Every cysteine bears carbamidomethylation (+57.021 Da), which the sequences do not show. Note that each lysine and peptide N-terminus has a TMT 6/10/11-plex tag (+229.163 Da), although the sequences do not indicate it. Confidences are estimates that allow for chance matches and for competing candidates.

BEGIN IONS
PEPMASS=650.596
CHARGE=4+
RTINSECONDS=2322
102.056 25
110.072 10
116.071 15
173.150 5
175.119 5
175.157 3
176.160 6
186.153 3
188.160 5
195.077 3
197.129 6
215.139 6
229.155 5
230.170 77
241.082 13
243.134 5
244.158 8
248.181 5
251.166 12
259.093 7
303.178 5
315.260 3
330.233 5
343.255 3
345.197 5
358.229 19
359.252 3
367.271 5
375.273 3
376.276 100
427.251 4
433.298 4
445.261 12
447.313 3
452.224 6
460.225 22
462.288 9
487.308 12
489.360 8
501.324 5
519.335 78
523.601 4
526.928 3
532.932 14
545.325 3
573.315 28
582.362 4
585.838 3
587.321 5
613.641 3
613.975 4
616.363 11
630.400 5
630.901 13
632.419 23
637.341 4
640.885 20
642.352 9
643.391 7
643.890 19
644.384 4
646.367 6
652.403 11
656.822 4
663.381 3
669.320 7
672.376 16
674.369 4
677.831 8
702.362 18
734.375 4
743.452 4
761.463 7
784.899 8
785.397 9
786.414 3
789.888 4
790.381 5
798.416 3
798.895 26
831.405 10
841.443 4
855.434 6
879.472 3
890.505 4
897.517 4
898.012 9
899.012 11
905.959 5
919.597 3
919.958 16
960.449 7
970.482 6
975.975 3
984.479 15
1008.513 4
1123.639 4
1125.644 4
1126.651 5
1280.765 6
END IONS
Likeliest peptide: QSQEEETHRLEIEELE[Methyl]K
ID confidence: 0.90
PTMs: methylation on E16 | Explained intensity: 61%
Peak assignments:
376.276 → y1
519.335 → y2
230.170 → whole tag
573.315 → b3
798.895 → b11++
102.056 → imm E
632.419 → y3
358.229 → b1
702.362 → b4
919.958 → b13++
984.479 → b14++
532.932 → b11+++
241.082 → internal EE-H2O
445.261 → b2
251.166 → y2-H2O++
110.072 → imm H
831.405 → b5
677.831 → b9++
259.093 → internal EE
761.463 → y4
960.449 → b6
669.320 → b9-NH3++
452.224 → b9+++
855.434 → b12++
215.139 → internal LE-CO
790.381 → b11-NH3++
501.324 → y2-H2O
330.233 → a1
243.134 → internal LE
734.375 → b10++
743.452 → y4-H2O
674.369 → a4
890.505 → y5
427.251 → b2-H2O
613.975 → b13+++ iso1
789.888 → b11-H2O++
975.975 → b14-NH3++
545.325 → a3
613.641 → b13+++
359.252 → y1-NH3

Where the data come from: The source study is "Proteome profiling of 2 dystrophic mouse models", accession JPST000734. Sample source (organism): Mus musculus. The digest was prepared with trypsin. The instrument was Q Exactive, and the fragmentation method was HCD.